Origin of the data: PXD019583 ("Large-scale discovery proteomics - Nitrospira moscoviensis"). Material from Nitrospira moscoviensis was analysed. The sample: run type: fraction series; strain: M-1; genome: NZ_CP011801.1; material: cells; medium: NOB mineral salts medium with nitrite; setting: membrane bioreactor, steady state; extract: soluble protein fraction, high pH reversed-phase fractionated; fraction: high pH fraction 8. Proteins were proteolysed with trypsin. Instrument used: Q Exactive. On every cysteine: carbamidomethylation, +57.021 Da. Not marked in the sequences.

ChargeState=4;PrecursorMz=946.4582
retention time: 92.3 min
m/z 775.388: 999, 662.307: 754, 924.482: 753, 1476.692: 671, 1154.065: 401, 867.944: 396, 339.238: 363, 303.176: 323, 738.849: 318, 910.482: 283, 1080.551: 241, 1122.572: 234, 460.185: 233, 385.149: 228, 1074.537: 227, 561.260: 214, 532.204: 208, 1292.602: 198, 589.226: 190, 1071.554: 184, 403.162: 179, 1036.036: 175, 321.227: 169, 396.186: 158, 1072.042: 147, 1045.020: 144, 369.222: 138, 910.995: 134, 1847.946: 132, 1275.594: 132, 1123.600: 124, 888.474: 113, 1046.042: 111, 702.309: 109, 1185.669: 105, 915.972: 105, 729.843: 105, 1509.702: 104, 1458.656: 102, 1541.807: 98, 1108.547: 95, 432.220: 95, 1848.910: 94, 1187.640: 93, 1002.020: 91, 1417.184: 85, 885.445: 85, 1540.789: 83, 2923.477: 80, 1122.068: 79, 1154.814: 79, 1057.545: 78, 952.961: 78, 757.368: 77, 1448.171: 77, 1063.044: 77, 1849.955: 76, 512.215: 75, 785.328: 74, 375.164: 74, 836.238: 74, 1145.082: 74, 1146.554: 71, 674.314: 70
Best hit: KPIPGQNDLFETVTHGLPGSAM(+15.99)PSW(+31.99)EGILTEEQR
P(correct): 40%
Fragment assignments:
mz,ion
303.18,y2
321.23,b3-H2O
339.24,b3
385.15,internal-PSW(+31.99)-H2O
403.16,internal-PSW(+31.99)
432.22,y3
460.19,internal-PGSAM(+15.99)
532.20,internal-PSW(+31.99)E
561.26,y4
589.23,internal-PSW(+31.99)EG
662.31,y5
702.31,internal-PSW(+31.99)EGI
729.84,y12-H2O^2
738.85,y12^2
775.39,y6
867.94,b16^2
888.47,y7
915.97,b17-NH3^2
924.48,b17^2
1036.04,b20-H2O^2
1045.02,b20^2
1071.55,b21-H2O^2
1072.04,b21-NH3^2
1074.54,y9
1080.55,b21^2
1154.07,b22^2
1275.59,y10-NH3
1292.60,y10
1448.17,b27^2
1476.69,y12
1540.79,b14
1847.95,b17